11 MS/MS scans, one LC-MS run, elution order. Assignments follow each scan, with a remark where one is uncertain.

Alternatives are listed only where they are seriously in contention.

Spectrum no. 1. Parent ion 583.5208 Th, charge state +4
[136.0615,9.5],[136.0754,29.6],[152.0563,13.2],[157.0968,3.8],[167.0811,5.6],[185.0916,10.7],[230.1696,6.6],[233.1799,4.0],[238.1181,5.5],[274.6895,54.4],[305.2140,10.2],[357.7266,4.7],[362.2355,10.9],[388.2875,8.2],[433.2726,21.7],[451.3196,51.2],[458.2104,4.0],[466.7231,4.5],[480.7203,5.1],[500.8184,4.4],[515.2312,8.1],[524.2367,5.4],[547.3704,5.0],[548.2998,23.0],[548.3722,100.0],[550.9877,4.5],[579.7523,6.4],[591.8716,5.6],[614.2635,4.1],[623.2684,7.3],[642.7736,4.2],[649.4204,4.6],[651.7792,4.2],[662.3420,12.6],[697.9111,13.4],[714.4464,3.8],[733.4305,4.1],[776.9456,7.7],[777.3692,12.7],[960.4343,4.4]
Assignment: (+304.21)-GADNDGS(+79.97)GSESGYTTPK(+304.21) [high]
Modified residues: a TMTpro tag on the N-terminus, phosphorylation on S7 and a TMTpro tag on K17; Calculated monoisotopic mass: 2330.0561 Da; Precursor mass error: -0.8 ppm; Intensity explained: 66%; Taxon: Mus musculus; Neutral mass: 2330.054 Da
Fragment assignments: immonium Y (136.08) | y2 2+ (274.69) | cleaved tag (305.21) | b1 (362.24) | b2 (433.27) | y1 (451.32) | b3 (548.30) | y2 (548.37) | y3 (649.42) | b4 (662.34) | b5 (777.37) | b8-H3PO4 (960.43)

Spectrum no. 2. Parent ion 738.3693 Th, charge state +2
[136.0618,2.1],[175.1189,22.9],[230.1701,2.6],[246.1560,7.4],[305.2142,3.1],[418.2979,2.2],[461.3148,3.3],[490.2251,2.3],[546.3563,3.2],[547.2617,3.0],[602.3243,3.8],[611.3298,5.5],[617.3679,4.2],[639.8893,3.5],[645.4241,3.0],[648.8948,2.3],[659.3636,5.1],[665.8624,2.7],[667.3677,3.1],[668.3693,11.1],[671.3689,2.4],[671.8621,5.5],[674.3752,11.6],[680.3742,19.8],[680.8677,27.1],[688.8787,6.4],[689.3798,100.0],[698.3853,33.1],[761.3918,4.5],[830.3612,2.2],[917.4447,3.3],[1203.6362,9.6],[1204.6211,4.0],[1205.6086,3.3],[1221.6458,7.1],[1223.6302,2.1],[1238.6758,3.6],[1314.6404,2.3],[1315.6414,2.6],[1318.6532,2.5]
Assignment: (+304.21)-RSS(+79.97)TLAWDR [low] / (+304.21)-RS(+79.97)STLAWDR [very low]
Positional isomers that this scan does not fully resolve.
Taxon: Mus musculus; Neutral mass: 1474.724 Da
Fragment assignments (first sequence): y1 (175.12) | cleaved tag (305.21) | b1 (461.31) | y4 (547.26) | b8-H3PO4 2+ (602.32) | b3-H3PO4 (617.37) | parent-H3PO4 2+ (689.38) | y6 (761.39) | y8-H3PO4 (917.44) | b8-H3PO4 (1203.64)

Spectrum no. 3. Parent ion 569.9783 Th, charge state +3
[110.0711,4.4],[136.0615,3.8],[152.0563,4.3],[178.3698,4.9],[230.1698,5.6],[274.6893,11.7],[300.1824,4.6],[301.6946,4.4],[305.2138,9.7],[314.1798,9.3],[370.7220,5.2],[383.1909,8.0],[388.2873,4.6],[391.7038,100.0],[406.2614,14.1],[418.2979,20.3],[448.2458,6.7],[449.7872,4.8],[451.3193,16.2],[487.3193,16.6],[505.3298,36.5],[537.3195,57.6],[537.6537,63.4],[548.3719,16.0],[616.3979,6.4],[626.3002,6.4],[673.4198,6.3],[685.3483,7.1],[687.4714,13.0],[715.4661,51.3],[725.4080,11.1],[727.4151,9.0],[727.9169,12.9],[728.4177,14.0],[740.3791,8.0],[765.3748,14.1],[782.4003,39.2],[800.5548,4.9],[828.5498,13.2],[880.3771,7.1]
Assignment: (+304.21)-LSPLLPGGGGRGS(+79.97)R [high]
Modified residues: a TMTpro tag on the N-terminus and phosphorylation on S13; Calculated monoisotopic mass: 1706.9154 Da; Precursor mass error: -1.3 ppm; Intensity explained: 68%; Taxon: Mus musculus; Neutral mass: 1706.913 Da
Fragment assignments: cleaved tag (305.21) | y9-H3PO4 2+ (391.70) | b1 (418.30) | y10-H3PO4 2+ (448.25) | b2-H2O (487.32) | b2 (505.33) | parent-H3PO4 3+ (537.32) | parent-H3PO4 3+ iso1 (537.65) | y8-H3PO4 (685.35) | a4 (687.47) | b4 (715.47) | y9-H3PO4 (782.40) | a5 (800.55) | b5 (828.55) | y9 (880.38)

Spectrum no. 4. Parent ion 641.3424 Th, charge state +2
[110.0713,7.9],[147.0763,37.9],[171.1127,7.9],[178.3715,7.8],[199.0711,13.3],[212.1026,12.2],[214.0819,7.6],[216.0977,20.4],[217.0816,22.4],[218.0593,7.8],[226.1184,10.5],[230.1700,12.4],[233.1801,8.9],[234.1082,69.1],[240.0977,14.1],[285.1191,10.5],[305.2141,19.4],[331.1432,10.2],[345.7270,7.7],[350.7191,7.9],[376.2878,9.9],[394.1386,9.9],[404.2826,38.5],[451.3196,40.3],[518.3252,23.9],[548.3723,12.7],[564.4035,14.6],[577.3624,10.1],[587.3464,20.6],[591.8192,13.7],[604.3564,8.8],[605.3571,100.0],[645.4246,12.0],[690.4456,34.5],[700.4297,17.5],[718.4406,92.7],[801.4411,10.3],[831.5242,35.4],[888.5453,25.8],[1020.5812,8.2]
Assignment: (+304.21)-VNSILGC(+57.02)SQ [very high]
Modified residues: a TMTpro tag on the N-terminus and carbamidomethylation on C7; Calculated monoisotopic mass: 1280.6719 Da; Precursor mass error: -1.3 ppm; Intensity explained: 72%; Taxon: Mus musculus; Neutral mass: 1280.670 Da
Fragment assignments: y1 (147.08) | int LG (171.11) | y2-H2O (216.10) | y2-NH3 (217.08) | int GC(+57.02) (218.06) | y2 (234.11) | cleaved tag (305.21) | int LGC(+57.02) (331.14) | a1 (376.29) | y3 (394.14) | b1 (404.28) | b2 (518.33) | a3 (577.36) | b3-H2O (587.35) | b3 (605.36) | a4 (690.45) | b4-H2O (700.43) | b4 (718.44) | b5 (831.52) | b6 (888.55)

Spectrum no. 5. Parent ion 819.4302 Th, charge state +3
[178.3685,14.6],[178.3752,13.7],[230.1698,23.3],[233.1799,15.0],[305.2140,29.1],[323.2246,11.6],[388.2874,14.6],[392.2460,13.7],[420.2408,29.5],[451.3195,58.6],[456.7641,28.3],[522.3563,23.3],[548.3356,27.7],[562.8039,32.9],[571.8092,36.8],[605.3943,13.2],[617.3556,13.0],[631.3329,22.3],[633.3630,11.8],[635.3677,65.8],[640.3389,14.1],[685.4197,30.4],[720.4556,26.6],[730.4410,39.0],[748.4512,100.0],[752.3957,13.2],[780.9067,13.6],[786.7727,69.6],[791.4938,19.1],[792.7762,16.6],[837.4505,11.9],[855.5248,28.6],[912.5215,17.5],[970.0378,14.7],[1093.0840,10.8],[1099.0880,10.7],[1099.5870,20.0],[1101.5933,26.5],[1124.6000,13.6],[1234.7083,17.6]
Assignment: (+304.21)-DGRPLS(+79.97)PDHLEGLYAK(+304.21) [very high]
Modified residues: a TMTpro tag on the N-terminus, phosphorylation on S6 and a TMTpro tag on K16; Calculated monoisotopic mass: 2455.2758 Da; Precursor mass error: -2.8 ppm; Intensity explained: 47%; Taxon: Mus musculus; Neutral mass: 2455.269 Da
Fragment assignments: cleaved tag (305.21) | a1 (392.25) | b1 (420.24) | y1 (451.32) | b6-H3PO4 2+ (456.76) | y2 (522.36) | b8-H3PO4 2+ (562.80) | b9-H3PO4 2+ (631.33) | b3 (633.36) | y3 (685.42) | b11-H3PO4 2+ (752.40) | b12-H3PO4 2+ (780.91) | parent-H3PO4 3+ (786.77) | b13-H3PO4 2+ (837.45) | y5 (855.52) | b6-H3PO4 (912.52) | y15-H3PO4 2+ (970.04) | b8-H3PO4 (1124.60) | y8 (1234.71)

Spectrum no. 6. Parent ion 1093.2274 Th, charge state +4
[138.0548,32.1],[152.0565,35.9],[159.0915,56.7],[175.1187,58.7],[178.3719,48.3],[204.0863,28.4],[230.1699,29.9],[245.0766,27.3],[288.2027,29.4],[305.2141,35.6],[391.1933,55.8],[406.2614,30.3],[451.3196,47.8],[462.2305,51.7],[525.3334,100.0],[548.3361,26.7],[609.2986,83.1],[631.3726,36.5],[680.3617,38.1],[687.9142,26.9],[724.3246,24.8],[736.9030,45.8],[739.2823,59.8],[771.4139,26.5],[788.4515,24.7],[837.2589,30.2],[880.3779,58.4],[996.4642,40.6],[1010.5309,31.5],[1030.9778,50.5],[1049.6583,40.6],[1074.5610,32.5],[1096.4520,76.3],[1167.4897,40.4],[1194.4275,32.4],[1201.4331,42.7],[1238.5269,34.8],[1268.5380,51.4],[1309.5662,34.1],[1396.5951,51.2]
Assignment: (+304.21)-TAAK(+304.21)S(+79.97)PDLSNQNSDQANEEWETASESS(+79.97)DFASER [low] / (+304.21)-TAAK(+304.21)S(+79.97)PDLSNQNSDQANEEWETASES(+79.97)SDFASER [low]
Positional isomers that this scan does not fully resolve.
Taxon: Mus musculus; Neutral mass: 4368.880 Da
Fragment assignments (first sequence): immonium W (159.09) | y1 (175.12) | cleaved tag (305.21) | y3 (391.19) | b1 (406.26) | y4 (462.23) | b5-H3PO4 2+ (525.33) | b3 (548.34) | y5 (609.30) | b7-H3PO4 2+ (631.37) | b7 2+ (680.36) | b8-H3PO4 2+ (687.91) | y6 (724.32) | b8 2+ (736.90) | y13-H2O 2+ (739.28) | b9-H2O 2+ (771.41) | b10-H3PO4 2+ (788.45) | y8-H3PO4 (880.38) | b14-H3PO4 2+ (1010.53) | b5-H3PO4 (1049.66) | b15-H3PO4 2+ (1074.56) | y10-H3PO4 (1096.45) | y11-H3PO4 (1167.49) | y10 (1194.43) | y12-H3PO4 (1268.54)

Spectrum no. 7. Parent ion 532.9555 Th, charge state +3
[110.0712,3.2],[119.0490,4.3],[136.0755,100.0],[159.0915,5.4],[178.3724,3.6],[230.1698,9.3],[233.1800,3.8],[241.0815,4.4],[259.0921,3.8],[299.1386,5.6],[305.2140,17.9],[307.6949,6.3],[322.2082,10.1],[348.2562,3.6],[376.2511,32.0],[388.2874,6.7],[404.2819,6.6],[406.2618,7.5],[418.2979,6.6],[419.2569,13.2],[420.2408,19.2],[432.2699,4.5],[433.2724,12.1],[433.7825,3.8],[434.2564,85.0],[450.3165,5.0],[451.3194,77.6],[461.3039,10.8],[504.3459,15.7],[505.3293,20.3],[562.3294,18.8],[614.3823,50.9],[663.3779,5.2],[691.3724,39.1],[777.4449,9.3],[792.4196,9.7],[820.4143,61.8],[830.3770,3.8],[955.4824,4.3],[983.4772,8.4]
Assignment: (+304.21)-AWEEYYK(+304.21) [very high]
Modified residues: a TMTpro tag on the N-terminus and a TMTpro tag on K7; Calculated monoisotopic mass: 1595.8481 Da; Precursor mass error: -2.1 ppm; Intensity explained: 64%; Neutral mass: 1595.845 Da
Fragment assignments: immonium Y (136.08) | immonium W (159.09) | int EE-H2O (241.08) | int EE (259.09) | cleaved tag (305.21) | y2 2+ (307.69) | a1 (348.26) | b1 (376.25) | y1 (451.32) | b2 (562.33) | y2 (614.38) | a3 (663.38) | b3 (691.37) | y3 (777.44) | a4 (792.42) | b4 (820.41) | a5 (955.48) | b5 (983.48)

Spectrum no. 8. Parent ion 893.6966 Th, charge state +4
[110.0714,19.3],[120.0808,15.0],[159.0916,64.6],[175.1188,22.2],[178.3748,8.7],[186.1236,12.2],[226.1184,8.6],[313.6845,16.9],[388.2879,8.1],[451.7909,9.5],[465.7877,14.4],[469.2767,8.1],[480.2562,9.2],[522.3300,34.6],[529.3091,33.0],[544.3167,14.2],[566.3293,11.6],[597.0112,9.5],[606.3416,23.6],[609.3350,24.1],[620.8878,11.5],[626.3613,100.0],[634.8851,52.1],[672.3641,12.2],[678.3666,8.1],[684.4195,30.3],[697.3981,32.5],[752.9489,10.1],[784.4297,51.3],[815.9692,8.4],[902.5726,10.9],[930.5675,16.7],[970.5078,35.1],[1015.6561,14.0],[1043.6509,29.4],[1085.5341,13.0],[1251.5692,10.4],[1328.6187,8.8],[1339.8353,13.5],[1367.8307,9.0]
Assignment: (+304.21)-RELAGVLPQVHGS(+79.97)WESLNEDWSAPPASVR [high] / (+304.21)-RELAGVLPQVHGSWES(+79.97)LNEDWSAPPASVR [very low]
Positional isomers that this scan does not fully resolve.
Modified residues: a TMTpro tag on the N-terminus and phosphorylation on S13; Calculated monoisotopic mass: 3570.7581 Da; Precursor mass error: -0.2 ppm; Intensity explained: 80%; Taxon: Mus musculus; Neutral mass: 3570.757 Da
Fragment assignments (first sequence): immonium H (110.07) | immonium W (159.09) | y1 (175.12) | int PQ (226.12) | y6 2+ (313.68) | b6 2+ (465.79) | b7 2+ (522.33) | y5 (529.31) | y6-NH3 (609.34) | y6 (626.36) | b9 2+ (634.89) | b10 2+ (684.42) | y7 (697.40) | b11 2+ (752.95) | y8 (784.43) | b13-H3PO4 2+ (815.97) | a6 (902.57) | b6 (930.57) | y9 (970.51) | a7 (1015.66) | b7 (1043.65) | y10 (1085.53) | y12 (1328.62) | a10 (1339.84) | b10 (1367.83)

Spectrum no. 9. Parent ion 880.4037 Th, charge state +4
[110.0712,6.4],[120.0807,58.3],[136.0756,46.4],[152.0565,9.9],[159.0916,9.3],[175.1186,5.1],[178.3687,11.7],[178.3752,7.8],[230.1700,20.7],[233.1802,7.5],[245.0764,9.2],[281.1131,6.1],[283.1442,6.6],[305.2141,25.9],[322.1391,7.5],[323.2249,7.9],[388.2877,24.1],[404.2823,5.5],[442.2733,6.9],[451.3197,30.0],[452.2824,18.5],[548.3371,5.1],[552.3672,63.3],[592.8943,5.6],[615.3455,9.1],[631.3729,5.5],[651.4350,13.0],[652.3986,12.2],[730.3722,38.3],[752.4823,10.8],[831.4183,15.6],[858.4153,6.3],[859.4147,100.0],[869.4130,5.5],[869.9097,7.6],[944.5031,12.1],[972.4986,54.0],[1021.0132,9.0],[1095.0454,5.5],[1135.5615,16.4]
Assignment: (+304.21)-FYDEIYFDS(+79.97)DS(+79.97)EDEDK(+304.21)TVTK(+304.21) [high]
Modified residues: a TMTpro tag on the N-terminus, phosphorylation on S9, phosphorylation on S11, a TMTpro tag on K16 and a TMTpro tag on K20; Calculated monoisotopic mass: 3517.5925 Da; Precursor mass error: -1.9 ppm; Intensity explained: 73%; Taxon: Mus musculus; Neutral mass: 3517.586 Da
Fragment assignments: immonium F (120.08) | immonium Y (136.08) | int DE (245.08) | cleaved tag (305.21) | y1 (451.32) | b1 (452.28) | int DK(+304.21) (548.34) | y2 (552.37) | y5 2+ (592.89) | b2 (615.35) | y3 (651.44) | b3 (730.37) | y4 (752.48) | a4 (831.42) | b4 (859.41) | a5 (944.50) | b5 (972.50) | b6 (1135.56)

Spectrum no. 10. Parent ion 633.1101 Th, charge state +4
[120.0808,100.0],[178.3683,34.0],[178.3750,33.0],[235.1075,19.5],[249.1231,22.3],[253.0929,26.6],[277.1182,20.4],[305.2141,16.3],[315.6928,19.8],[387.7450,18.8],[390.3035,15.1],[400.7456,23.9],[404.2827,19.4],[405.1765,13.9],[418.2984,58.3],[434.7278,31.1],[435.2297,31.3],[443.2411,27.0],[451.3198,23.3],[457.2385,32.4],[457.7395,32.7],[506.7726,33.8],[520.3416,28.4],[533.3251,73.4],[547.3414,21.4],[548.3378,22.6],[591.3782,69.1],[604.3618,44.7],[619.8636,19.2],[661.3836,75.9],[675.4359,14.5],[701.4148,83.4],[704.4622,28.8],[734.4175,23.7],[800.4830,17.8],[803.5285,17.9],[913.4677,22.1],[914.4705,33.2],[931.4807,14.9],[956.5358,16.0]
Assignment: (+304.21)-VEPAVSSIVNSIQVLAS(+79.97)K(+304.21) [very high]
Modified residues: a TMTpro tag on the N-terminus, phosphorylation on S17 and a TMTpro tag on K18; Calculated monoisotopic mass: 2528.4112 Da; Precursor mass error: +0.0 ppm; Intensity explained: 33%; Taxon: Mus musculus; Neutral mass: 2528.411 Da
Fragment assignments: cleaved tag (305.21) | b1 (404.28) | y1 (451.32) | y6-NH3 2+ (506.77) | y2-H3PO4 (520.34) | b2 (533.33) | y3-H3PO4 (591.38) | b4 (701.41) | y4-H3PO4 (704.46) | b5 (800.48) | y5-H3PO4 (803.53) | b7-H2O (956.54)

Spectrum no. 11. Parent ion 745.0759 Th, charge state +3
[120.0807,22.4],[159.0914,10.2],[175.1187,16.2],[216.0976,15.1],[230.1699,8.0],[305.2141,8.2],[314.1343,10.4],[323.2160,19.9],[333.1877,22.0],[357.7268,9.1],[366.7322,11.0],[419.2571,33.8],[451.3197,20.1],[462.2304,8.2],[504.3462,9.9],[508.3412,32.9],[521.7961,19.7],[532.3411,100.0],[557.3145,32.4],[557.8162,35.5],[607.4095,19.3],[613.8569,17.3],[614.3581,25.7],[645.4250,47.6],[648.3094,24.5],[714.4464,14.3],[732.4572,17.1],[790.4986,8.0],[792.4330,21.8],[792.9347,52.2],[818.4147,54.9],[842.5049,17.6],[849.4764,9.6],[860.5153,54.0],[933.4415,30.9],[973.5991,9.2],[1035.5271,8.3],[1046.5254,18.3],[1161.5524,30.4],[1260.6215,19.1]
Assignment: (+304.21)-NILSQIVDIDGIWEGTR [very high]
Modified residues: a TMTpro tag on the N-terminus; Calculated monoisotopic mass: 2232.2075 Da; Precursor mass error: -0.7 ppm; Intensity explained: 59%; Taxon: Mus musculus; Neutral mass: 2232.206 Da
Fragment assignments: immonium W (159.09) | y1 (175.12) | int SQ (216.10) | cleaved tag (305.21) | y3 (333.19) | b1 (419.26) | y4 (462.23) | a2 (504.35) | b2 (532.34) | b3 (645.43) | y5 (648.31) | b4-H2O (714.45) | b4 (732.46) | y7 (818.41) | b5-H2O (842.50) | b5 (860.52) | y8 (933.44) | b6 (973.60) | y9 (1046.53) | y10 (1161.55) | y11 (1260.62)

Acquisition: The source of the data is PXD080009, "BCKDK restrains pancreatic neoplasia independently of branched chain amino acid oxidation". Sample from Mus musculus. Proteolysis was carried out with trypsin. Fragment spectra were generated by HCD and measured on Orbitrap Fusion Lumos.